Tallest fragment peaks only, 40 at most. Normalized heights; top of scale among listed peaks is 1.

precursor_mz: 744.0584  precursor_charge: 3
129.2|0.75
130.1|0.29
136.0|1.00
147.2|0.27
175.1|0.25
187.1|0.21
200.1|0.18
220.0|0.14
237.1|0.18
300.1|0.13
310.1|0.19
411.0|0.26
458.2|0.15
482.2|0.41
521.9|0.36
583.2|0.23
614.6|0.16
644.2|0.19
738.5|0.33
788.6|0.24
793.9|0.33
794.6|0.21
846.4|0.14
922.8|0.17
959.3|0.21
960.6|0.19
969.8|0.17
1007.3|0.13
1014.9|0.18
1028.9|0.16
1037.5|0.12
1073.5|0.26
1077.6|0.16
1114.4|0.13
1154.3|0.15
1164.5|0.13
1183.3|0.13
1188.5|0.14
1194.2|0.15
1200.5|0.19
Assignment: RGTITDAPNFDALRDAEVLR (strong, 90%)
Calculated monoisotopic mass: 2229.1502 Da; Mass error: +1.4 ppm; Matched intensity: 33%; Bond coverage: 6 of 19; Order not fixed by the main ion series: G2-D6, A7-F10, A12-E17, V18-L19
Annotated peaks:
| m/z | ion |
|---|---|
| 129.2 | a1 |
| 521.9 | y9 2+ |
| 738.5 | precursor-H2O 3+ |
| 793.9 | y14 2+ |
| 1073.5 | b10 |
| 175.1 | y1 |
| 644.2 | b6 |
| 922.8 | b17 2+ |
| 1028.9 | b19 2+ or y19-H2O 2+ |
| 1188.5 | b11 |
| 1037.5 | y19 2+ |

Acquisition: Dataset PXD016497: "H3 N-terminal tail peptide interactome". The analysed material came from Xenopus laevis. Conditions of this sample: material: egg extract; extract: biotinylated H3.3 N-terminal tail peptide pull-down, streptavidin beads. Enzymatic digestion was performed using trypsin. Which instrument and fragmentation? Orbitrap Fusion and HCD. MS2 resolution: low (0.5 m/z tolerance).